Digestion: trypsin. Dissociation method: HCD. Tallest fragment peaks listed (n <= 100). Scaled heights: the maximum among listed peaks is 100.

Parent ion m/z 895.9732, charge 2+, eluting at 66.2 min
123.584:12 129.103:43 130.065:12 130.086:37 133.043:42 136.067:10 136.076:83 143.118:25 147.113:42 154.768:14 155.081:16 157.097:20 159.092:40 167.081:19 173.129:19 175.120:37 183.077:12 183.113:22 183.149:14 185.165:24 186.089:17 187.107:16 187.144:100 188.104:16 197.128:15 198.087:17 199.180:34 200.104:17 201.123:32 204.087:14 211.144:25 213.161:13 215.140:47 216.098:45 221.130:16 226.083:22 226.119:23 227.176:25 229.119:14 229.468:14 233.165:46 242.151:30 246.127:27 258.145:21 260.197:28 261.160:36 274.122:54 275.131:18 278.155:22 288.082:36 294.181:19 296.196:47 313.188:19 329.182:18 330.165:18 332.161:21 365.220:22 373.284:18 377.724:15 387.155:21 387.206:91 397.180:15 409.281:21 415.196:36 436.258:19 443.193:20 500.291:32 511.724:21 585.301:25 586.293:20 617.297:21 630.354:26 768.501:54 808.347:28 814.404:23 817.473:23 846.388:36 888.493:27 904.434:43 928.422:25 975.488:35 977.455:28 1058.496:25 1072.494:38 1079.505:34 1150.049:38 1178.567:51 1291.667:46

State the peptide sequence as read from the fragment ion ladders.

Precursor (2+) at m/z 895.9732: neutral mass 1789.932 Da.

Reading the y ions from the C-terminus, with water plus a proton (19.018) as the start:
y1 147.113: +128.095 = K
y2 294.181: +147.068 = F
y3 365.220: +71.039 = A
y4 436.258: +71.038 = A
y? 1079.505: +643.247 = residues not identified by this step
y? 1178.567: +99.062 = V
y? 1291.667: +113.100 = L/I
Gap between the last y ion and the whole peptide (MH+): 499.27 = residues not identified by this step

Starting from a proton (1.007), the b series reads from the N-terminus:
b2 227.176: +226.169 = a gap consistent with L/I + L/I
b3 387.206: +160.030 = C(+57.02)
b4 500.291: +113.085 = L/I

Sequence with mass gaps: {226.169}C[Carbamidomethyl]LLV{643.247}AAFK. Read L as L or I.

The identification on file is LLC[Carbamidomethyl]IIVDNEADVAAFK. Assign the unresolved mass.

226.169 = LL (calculated 226.168)
643.247 = DNEADV (calculated 643.245)
Its calculated mass is 1789.928 Da, and the precursor gives 1789.932.

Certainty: 0.99
Peak annotations:
ion	m/z
b(3)	387.206
y(11)	1178.567
y(12)	1291.667
y(1)-H2O	129.103
C(cam) immonium	133.043
y(1)	147.113
y(1)-NH3	130.086
y(10)	1079.505
a(2)	199.180
b(4)	500.291
b(2)	227.176
y(3)	365.220
y(4)	436.258
y(2)	294.181